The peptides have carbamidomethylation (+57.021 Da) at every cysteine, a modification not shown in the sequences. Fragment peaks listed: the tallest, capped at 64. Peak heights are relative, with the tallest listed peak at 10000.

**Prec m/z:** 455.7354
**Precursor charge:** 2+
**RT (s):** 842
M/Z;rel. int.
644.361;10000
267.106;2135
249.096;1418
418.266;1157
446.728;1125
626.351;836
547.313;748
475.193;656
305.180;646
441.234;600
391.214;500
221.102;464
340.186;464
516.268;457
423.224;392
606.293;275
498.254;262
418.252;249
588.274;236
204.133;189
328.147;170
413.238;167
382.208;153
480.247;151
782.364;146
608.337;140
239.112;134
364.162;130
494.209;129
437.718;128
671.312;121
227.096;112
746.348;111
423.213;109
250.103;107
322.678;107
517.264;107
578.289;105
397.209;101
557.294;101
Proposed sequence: EHPELTGK, secure, 99%
Mods: none
Molecular formula: C39H63N11O14
Theoretical neutral mass: 909.4556 Da
Precursor mass error: +0.7 ppm
Bond coverage: 6 of 7
Source protein: Dihydromethanophenazine:CoB--CoM heterodisulfide reductase subunit D (NEF87_004857, A0ABY6HYH4)
Stretches of unproven order: G7-K8
Assignments:
* 204.133 = y2
* 305.180 = y3
* 418.266 = y4
* 547.313 = y5
* 644.361 = y6
* 322.678 = y6++
* 391.214 = y7++
* 267.106 = b2
* 364.162 = b3
* 606.293 = b5
* 626.351 = y6-H2O
* 382.208 = y7-H2O++
* 249.096 = b2-H2O
* 475.193 = b4-H2O
* 588.274 = b5-H2O
* 746.348 = b7-H2O
* 239.112 = a2
* 578.289 = a5
* 446.728 = precursor-H2O++
* 340.186 = internal PEL
* 441.234 = internal PELT
* 498.254 = internal PELTG

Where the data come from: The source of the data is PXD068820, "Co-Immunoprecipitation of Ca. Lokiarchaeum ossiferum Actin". Source species: Candidatus Lokiarchaeum ossiferum. Recorded for this sample: material: formaldehyde-crosslinked cell lysate; treatment: IgG beads (control); extract: immunoprecipitation, on-bead digest. Proteolysis was carried out with trypsin. The peptides were measured on timsTOF HT.